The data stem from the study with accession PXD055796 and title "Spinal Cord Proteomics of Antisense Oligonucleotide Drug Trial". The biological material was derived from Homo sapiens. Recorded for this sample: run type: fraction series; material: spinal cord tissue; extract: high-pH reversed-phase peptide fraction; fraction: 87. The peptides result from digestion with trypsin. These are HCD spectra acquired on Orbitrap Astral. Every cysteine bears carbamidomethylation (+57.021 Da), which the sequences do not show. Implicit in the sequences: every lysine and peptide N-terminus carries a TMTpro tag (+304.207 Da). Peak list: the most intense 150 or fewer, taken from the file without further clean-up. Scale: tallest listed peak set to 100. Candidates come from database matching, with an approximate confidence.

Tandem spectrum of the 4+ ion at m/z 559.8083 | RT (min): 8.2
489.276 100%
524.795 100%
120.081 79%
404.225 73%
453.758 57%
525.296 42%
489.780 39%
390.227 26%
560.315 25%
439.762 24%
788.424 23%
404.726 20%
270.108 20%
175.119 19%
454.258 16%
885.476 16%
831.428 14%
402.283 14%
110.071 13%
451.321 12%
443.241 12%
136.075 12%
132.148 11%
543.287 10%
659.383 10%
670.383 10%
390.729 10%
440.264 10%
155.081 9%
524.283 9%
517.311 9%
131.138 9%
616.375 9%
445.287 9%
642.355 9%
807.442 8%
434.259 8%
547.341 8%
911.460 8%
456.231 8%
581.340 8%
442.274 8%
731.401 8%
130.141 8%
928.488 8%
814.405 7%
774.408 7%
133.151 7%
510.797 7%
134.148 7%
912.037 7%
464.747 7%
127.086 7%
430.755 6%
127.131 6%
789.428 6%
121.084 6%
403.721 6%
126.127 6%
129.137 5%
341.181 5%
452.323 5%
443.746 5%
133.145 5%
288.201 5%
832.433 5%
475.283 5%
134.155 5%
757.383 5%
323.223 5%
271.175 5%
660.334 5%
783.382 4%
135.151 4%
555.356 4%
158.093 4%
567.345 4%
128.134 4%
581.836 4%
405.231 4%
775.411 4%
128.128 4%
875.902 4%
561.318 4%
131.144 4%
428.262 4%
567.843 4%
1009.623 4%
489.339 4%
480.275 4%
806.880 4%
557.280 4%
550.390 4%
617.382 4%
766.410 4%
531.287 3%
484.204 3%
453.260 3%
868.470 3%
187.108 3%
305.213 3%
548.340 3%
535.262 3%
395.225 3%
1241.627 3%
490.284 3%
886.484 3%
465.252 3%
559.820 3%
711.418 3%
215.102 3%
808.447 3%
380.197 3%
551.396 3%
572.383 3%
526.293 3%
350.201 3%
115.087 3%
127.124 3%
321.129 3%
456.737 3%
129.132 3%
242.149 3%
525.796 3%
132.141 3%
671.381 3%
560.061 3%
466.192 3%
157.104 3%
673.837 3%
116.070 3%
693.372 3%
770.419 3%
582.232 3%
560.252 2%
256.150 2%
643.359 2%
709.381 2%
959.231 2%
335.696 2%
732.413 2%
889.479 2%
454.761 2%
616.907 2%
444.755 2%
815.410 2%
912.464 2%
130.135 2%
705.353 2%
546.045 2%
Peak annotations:
- y1 +R, 175.12
- y2 +L, 288.20
- y3 +R[Deamidated], 445.29
- y5 +VD, 659.38
- y6 +D, 774.41
- y7 +G, 831.43
- y8 +P, 928.49
- y8^2+, 464.75
- b1 +H, 442.27
- b2 +L, 555.36
- b3 +D, 670.38
- b3^2+, 335.70
- b4 +H, 807.44
- b4^2+, 404.23
- b5^2+ +V, 453.76
- b6^2+ +A, 489.28
- b7^2+ +A, 524.80
- b7^3+, 350.20
- b8^2+ +L, 581.34
- y1-NH3, 158.09
- y2-NH3, 271.18
- y3-NH3, 428.26
- y4-NH3, 543.29
- y5-NH3, 642.36
- y6-NH3, 757.38
- y7-NH3, 814.41
- y8-NH3, 911.46
- y8-NH3^2+, 456.23
- b4-H2O^2+, 395.23
- b5-H2O^2+, 444.76
- b6-H2O^2+, 480.28
- internal-PG-CO, 127.09
- internal-PG, 155.08
- internal-DV-CO, 187.11
- internal-DV, 215.10
- internal-VAA, 242.15
- internal-PGD, 270.11
- internal-PGDVD, 484.20
- H immonium, 110.07
- F immonium, 120.08
- tag ion, 305.21
- reporter, 126.13
- reporter, 127.12
- reporter, 127.13
- reporter, 128.13
- reporter, 128.13
- reporter, 129.13
- reporter, 129.14
- reporter, 130.14
- reporter, 130.14
- reporter, 131.14
- reporter, 131.14
- reporter, 132.14
- reporter, 132.15
- reporter, 133.15
- reporter, 133.15
- reporter, 134.15
- reporter, 134.16
- reporter, 135.15
- F immonium iso1, 121.08
- b4^2+ iso1, 404.73
- b4^2+ iso2, 405.23
- b5^2+ iso1, 454.26
- b5^2+ iso2, 454.76
- y8-NH3^2+ iso1, 456.74
- y8^2+ iso1, 465.25
- b6^2+ iso1, 489.78
- b6^2+ iso2, 490.28
- b7^2+ iso1, 525.30
- b7^2+ iso2, 525.80
- b7^2+ iso3, 526.29
- b8^2+ iso1, 581.84
- y5-NH3 iso1, 643.36
- b3 iso1, 671.38
- y6 iso1, 775.41
- b4 iso1, 808.45
- y7-NH3 iso1, 815.41
- y7 iso1, 832.43
- y8-NH3 iso1, 912.46
What it could be:
* HLDHVAALFPGDVDR[Deamidated]LR (prob. 90%)
Elemental formula: C94[13C]7H159N27[15N]2O28; Calculated mass: 2235.2085 Da; Error: -2.0 ppm; Protein match: Glycogen phosphorylase, brain form (PYGB, P11216); Protein positions: 411-427; Neutral mass: 2235.204 Da